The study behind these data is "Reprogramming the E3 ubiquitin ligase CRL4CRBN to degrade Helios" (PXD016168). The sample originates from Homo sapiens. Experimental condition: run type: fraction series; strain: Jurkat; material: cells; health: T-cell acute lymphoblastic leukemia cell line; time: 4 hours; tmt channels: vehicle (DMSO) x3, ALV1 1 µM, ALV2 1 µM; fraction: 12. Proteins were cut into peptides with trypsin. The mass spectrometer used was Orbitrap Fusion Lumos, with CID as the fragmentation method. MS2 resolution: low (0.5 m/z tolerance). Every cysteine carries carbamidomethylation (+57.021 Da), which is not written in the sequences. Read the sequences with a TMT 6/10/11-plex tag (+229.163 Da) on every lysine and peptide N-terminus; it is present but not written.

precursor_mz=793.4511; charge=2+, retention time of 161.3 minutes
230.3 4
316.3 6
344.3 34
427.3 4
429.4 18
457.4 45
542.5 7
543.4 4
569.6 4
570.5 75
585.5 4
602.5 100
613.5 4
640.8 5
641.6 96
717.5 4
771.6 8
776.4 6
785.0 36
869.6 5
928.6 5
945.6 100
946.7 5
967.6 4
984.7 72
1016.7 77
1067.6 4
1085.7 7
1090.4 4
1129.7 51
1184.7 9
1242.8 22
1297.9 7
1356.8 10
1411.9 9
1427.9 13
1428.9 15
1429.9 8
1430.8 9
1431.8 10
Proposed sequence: NLLAPMDTVLNR
Conf.: 99%
Other possibilities: nothing close
Elemental formula: C66[13C]4H121N18[15N]O20S
Monoisotopic mass: 1584.8861 Da
Precursor mass error: +1.0 ppm
Bonds covered: 10 of 11
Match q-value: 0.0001
Observed mass: 1584.888 Da
Marked peaks: y5 (602.5), y6 (717.5), y8 (945.6), y9 (1016.7), y10 (1129.7), y11 (1242.8), b1 (344.3), b2 (457.4), b3 (570.5), b4 (641.6), b6 (869.6), b7 (984.7), b8 (1085.7), b9 (1184.7), b10 (1297.9), b11 (1411.9), y5-NH3 (585.5), y8-NH3 (928.6), b7-NH3 (967.6), b8-H2O (1067.6), a1 (316.3), a2 (429.4), a3 (542.5), a4 (613.5), y8 isotope (946.7)